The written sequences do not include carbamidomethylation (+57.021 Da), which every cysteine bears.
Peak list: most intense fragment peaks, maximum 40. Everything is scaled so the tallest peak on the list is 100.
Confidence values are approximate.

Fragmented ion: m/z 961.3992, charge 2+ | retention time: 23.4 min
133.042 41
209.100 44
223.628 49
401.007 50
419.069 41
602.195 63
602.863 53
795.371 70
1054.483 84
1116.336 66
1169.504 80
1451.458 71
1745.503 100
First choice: AACTDYADSTACGTSTAAK - uncertain, 60%; something unlisted - uncertain, 40%
Fragment ions: 795.371 = y8, 1054.483 = y11, 1169.504 = y12, 133.042 = imm(C(cam))

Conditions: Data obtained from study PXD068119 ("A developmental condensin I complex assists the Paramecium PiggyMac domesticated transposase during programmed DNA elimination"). Origin (species): Paramecium tetraurelia. For digestion, trypsin was used. Note that the instrument was timsTOF Pro 2.